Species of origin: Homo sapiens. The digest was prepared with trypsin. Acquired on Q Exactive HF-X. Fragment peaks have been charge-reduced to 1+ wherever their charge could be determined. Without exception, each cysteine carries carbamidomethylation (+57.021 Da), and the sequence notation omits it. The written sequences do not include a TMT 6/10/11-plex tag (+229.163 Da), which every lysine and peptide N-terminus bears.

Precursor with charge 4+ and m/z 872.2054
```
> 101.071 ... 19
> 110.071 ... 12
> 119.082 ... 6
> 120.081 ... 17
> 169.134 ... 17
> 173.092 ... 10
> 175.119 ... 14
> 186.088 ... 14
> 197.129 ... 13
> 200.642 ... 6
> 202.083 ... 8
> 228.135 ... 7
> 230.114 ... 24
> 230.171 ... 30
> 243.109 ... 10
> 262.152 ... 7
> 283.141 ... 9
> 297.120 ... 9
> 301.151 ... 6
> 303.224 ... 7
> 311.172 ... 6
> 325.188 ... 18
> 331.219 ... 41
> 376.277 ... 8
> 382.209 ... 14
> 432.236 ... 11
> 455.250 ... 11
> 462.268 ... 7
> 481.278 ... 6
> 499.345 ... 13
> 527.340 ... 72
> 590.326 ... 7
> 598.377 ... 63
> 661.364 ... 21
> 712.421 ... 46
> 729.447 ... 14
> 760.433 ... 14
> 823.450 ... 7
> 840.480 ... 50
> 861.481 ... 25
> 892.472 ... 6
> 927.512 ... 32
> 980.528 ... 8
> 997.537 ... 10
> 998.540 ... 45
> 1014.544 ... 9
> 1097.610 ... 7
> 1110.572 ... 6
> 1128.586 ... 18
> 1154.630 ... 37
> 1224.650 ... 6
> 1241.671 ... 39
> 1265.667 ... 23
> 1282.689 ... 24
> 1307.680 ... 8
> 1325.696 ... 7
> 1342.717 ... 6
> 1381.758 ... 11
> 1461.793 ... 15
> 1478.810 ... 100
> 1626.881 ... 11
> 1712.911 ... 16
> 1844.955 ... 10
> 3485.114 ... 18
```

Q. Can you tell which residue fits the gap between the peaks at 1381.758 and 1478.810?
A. The gap amounts to 97.052; the matching residue is proline (P) at residue mass 97.053.

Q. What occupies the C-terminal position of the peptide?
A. Arginine, i.e. R.

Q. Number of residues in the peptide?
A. Length: 31 residues.

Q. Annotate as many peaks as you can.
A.
* 101.071 = immonium Q
* 110.071 = immonium H
* 120.081 = immonium F
* 169.134 = PV-CO internal
* 173.092 = TA internal
* 175.119 = y1
* 186.088 = AN internal
* 197.129 = PV internal
* 202.083 = SN internal
* 228.135 = NL internal
* 230.114 = TQ internal
* 230.171 = tag ion
* 243.109 = NQ internal
* 262.152 = y2
* 283.141 = ATQ-H2O internal
* 301.151 = ATQ internal
* 303.224 = a1
* 325.188 = PVQ internal
* 331.219 = b1
* 382.209 = PVAN internal
* 462.268 = y4
* 481.278 = PVQGV internal
* 499.345 = a3
* 527.340 = b3
* 590.326 = y5
* 598.377 = b4
* 661.364 = y6
* 712.421 = b5
* 760.433 = y7
* 823.450 = b6-NH3
* 840.480 = b6
* 861.481 = y8
* 927.512 = b7
* 980.528 = y9-H2O
* 998.540 = y9
* 1014.544 = b8
* 1097.610 = y10
* 1110.572 = b9-H2O
* 1128.586 = b9
* 1154.630 = y11
* 1224.650 = b10-NH3
* 1241.671 = b10
* 1265.667 = y12-NH3
* 1282.689 = y12
* 1325.696 = b11-NH3
* 1342.717 = b11
* 1381.758 = y13
* 1461.793 = y14-NH3
* 1478.810 = y14
* 1712.911 = y16

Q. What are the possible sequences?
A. TPVANQSSNLTATQMSFPVQGVHTVAQTVSR
Confidence: confident